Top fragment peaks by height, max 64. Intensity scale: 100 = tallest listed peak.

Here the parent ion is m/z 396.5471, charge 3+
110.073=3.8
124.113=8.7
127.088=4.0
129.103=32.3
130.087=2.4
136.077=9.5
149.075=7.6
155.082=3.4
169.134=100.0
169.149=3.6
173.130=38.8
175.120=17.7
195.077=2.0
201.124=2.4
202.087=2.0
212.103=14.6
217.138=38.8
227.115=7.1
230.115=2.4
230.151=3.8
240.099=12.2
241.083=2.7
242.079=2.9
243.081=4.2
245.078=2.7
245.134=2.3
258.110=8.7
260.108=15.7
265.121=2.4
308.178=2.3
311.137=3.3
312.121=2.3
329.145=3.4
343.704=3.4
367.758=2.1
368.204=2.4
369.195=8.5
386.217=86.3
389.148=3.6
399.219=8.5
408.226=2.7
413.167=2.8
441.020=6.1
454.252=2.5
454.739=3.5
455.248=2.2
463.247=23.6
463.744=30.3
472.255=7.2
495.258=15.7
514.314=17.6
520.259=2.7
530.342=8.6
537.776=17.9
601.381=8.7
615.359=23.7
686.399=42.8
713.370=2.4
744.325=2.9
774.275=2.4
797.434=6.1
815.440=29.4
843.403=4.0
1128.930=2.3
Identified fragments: y_1 +R at 175.120, y_3 +PN at 386.217, y_4 +K at 514.314, y_5 +T at 615.359, y_6 +A at 686.399, y_6++ at 343.704, y_7 +E at 815.440, y_7++ at 408.226, y_8++ +Q at 472.255, y_9++ +M at 537.776, b_2 +LM at 245.134, y_3-H2O at 368.204, y_3-NH3 at 369.195, y_7-H2O at 797.434, y_7-H2O++ at 399.219, y_8-H2O++ at 463.247, y_8-NH3++ at 463.744, a_2 at 217.138, internal-PN at 212.103, internal-QE-CO at 230.115, internal-TK at 230.151, internal-QE-H2O at 240.099, internal-QE at 258.110, internal-MQ at 260.108, internal-QEA-H2O at 311.137, internal-QEA at 329.145
Putative IDs:
#1 LMQEATKPNR (99%)
Modified residues: none
Precursor error: +5.6 ppm
Explained intensity: 58%
Cleavages seen: 8 of 9
Stretches of unproven order: P8-N9

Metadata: The sample material stems from Homo sapiens. Fragmentation was done with HCD.